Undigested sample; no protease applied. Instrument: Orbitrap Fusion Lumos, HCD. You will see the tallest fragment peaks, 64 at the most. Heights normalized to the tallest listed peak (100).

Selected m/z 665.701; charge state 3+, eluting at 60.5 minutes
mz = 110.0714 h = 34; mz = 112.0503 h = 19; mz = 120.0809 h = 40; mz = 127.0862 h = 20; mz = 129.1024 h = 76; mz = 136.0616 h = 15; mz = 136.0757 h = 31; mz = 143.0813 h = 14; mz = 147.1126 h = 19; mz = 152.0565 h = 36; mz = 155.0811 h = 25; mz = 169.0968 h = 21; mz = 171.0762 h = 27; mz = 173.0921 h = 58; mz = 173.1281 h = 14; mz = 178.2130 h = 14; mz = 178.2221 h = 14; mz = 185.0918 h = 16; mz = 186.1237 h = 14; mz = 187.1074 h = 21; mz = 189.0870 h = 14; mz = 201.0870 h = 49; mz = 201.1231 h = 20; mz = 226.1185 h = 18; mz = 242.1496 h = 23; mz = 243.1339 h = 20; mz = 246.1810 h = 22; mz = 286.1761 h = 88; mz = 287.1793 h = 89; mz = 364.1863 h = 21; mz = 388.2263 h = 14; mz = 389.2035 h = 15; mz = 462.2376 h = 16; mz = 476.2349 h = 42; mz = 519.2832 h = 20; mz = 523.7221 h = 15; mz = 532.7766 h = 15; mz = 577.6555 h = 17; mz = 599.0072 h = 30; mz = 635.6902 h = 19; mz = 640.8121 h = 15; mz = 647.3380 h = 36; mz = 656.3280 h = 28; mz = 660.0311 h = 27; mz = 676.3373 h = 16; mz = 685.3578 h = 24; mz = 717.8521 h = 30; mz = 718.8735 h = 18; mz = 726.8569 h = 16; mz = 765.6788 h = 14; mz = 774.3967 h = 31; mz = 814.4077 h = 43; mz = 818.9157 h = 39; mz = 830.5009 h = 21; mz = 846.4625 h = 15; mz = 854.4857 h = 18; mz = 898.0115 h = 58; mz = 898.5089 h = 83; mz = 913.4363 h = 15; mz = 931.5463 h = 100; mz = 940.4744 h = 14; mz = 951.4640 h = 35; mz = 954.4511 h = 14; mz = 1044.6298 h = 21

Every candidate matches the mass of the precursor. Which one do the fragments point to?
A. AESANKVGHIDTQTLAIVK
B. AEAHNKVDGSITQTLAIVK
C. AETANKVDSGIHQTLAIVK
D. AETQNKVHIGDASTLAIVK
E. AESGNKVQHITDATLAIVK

Result: E, AESGNKVQHITDATLAIVK. b and y ions matched in the spectrum: 8 for A, 7 for B, 7 for C, 7 for D and 16 for E.

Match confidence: 0.99
Fragment annotation:
110.0714 → immonium H
129.1024 → y1-H2O
147.1126 → y1
173.0921 → a2
201.0870 → b2
246.1810 → y2
286.1761 → int ATL
476.2349 → b9(2+)
532.7766 → b10(2+)
599.0072 → y17(3+)
640.8121 → b12(2+)
660.0311 → precursor-NH3(3+)
676.3373 → b13(2+)
717.8521 → b14-H2O(2+)
726.8569 → b14(2+)
774.3967 → b15-H2O(2+)
814.4077 → b8
818.9157 → b16(2+)
830.5009 → y8
854.4857 → y16(2+)
898.0115 → y17(2+)
898.5089 → y17(2+) isotope
931.5463 → y9
951.4640 → b9
1044.6298 → y10